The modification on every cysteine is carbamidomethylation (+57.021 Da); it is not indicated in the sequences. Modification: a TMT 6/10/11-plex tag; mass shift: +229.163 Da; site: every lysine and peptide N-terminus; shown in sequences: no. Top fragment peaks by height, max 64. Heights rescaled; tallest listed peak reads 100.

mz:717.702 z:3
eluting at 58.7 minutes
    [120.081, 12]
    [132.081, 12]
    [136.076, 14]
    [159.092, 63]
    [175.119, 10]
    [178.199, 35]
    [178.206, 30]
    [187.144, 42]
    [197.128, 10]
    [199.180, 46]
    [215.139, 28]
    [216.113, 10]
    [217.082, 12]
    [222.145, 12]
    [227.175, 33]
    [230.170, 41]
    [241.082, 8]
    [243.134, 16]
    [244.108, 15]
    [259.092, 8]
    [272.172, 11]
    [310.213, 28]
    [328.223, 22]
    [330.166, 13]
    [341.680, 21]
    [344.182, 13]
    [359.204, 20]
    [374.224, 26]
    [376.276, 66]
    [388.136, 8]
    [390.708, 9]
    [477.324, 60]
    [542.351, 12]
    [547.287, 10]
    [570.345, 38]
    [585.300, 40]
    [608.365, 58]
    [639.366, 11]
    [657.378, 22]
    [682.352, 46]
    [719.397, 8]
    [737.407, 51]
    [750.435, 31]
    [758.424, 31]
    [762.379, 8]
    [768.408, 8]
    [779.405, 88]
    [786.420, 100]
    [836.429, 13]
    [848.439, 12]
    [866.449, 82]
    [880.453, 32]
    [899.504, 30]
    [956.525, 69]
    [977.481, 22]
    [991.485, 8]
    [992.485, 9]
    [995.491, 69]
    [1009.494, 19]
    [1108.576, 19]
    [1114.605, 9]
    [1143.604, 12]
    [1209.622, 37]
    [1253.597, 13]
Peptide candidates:
  GSPVSEIGWETPPPESPR (confidence 99%)
Chemical formula: C93[13C]4H148N23[15N]O31
Matched intensity: 44%
Bond coverage: 14 of 17
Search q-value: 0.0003
Protein match: Beta-1-syntrophin (Sntb1, Q99L88)
Protein positions: 203-220
Observed mass: 2150.084 Da
Stretches of unproven order: G1-S2, P3-V4, P14-E15
Annotated peaks: b6 (786.42); y7 (779.41); b8 (956.53); imm(W) (159.09); y6 (682.35); whole tag (230.17); y5 (585.30); b4 (570.35); y8 (880.45); a6 (758.42); b7 (899.50); b2 (374.22); b5 (657.38); y6++ (341.68); y3 (359.20); y9 (1009.49); internal SEI (330.17); a4 (542.35); b5-H2O (639.37); y2 (272.17); y1 (175.12); y9-H2O M+1 (992.49); b6-H2O (768.41); y9-H2O (991.49); y7-NH3 (762.38)

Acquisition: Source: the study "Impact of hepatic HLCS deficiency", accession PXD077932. Derived from Mus musculus. Sample details: run type: fraction series; material: liver; genotype: Hlcs floxed; time: 24 h fasted; tmt mix: eGFP-injected control and iCre-injected Hlcs liver knockout; fraction: 18. Digestion protease: trypsin. MS instrument: Orbitrap Fusion Lumos | fragmentation: HCD.